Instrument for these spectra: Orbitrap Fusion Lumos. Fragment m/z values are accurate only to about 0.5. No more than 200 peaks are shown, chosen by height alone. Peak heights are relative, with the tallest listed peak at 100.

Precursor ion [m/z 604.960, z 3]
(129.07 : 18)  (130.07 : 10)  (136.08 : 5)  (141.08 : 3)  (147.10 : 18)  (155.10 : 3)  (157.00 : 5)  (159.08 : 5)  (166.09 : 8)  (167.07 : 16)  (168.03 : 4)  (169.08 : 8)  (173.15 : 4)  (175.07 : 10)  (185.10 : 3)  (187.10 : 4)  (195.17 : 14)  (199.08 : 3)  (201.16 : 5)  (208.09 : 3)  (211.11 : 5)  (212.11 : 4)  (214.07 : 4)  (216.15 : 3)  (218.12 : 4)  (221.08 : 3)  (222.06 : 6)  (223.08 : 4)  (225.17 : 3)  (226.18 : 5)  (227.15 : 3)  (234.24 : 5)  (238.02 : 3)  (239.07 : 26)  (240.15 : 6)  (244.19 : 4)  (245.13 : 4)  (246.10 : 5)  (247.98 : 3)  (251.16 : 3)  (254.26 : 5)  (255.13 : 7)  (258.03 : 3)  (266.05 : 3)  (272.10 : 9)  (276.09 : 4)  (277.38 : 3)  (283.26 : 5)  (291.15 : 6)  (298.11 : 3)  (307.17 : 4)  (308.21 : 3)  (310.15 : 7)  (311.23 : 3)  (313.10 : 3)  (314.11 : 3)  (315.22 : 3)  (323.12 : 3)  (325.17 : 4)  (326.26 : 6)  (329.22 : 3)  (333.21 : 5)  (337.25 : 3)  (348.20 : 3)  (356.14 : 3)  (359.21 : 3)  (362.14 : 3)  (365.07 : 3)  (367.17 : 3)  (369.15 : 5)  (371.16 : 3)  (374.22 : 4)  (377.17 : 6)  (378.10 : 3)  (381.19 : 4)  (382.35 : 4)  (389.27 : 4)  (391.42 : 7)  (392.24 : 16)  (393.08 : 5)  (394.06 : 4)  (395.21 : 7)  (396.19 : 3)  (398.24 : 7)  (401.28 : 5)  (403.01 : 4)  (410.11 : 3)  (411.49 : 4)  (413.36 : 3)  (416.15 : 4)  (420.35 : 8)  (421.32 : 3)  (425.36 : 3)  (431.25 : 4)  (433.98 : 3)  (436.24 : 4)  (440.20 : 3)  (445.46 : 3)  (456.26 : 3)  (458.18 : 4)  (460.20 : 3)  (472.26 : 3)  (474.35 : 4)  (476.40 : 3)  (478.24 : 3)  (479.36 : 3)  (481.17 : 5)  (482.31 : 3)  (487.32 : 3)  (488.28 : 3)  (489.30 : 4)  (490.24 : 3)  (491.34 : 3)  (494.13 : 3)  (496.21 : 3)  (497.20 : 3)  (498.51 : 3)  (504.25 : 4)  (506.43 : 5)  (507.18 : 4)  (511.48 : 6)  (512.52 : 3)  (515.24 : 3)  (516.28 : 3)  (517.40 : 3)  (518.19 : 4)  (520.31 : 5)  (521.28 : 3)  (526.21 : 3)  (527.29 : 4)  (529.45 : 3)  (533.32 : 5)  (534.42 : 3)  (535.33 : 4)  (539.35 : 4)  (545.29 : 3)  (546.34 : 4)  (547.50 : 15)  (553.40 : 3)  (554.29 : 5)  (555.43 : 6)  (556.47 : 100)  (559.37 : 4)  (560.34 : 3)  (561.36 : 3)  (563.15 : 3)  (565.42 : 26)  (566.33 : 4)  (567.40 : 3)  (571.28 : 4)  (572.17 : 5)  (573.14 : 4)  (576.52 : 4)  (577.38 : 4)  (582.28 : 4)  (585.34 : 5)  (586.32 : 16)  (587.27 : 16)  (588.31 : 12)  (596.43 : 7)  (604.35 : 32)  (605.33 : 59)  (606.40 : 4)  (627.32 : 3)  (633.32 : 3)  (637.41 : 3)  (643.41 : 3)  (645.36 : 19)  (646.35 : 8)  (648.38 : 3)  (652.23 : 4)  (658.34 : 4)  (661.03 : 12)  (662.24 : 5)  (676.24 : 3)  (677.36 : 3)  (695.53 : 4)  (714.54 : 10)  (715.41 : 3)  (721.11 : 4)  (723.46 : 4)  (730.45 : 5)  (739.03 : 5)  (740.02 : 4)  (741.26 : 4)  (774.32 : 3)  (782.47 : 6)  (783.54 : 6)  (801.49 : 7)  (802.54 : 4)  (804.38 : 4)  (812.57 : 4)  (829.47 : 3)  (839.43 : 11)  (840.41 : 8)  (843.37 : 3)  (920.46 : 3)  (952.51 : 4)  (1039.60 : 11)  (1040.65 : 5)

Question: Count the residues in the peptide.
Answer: It contains 18 residues.

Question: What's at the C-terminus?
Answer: Lysine (K)

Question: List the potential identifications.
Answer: THSS(+79.97)PALSLGHGPVTGSK [highly likely, 85%] / THS(+79.97)SPALSLGHGPVTGSK [less likely, 10%]

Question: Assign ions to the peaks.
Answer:
- y(1)-H2O, 129.07
- y(1), 147.10
- b(2), 239.07
- y(3), 291.15
- y(4), 392.24
- y(4)+i, 393.08
- y(9)²⁺, 420.35
- b(17)³⁺, 556.47
- y(6), 588.31
- y(7), 645.36
- y(7)+i, 646.35
- y(14)²⁺, 661.03
- b(7), 774.32
- y(9), 839.43
- y(10), 952.51
- y(11), 1039.60
- y(11)+i, 1040.65

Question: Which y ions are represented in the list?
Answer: y1, y3, y4, y6, y7, y9, y10, y11 and y14.

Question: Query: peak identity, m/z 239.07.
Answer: The m/z 239.07 peak is b(2), meaning the first 2 residues (TH), charge 1+.

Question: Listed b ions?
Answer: b2, b7 and b17.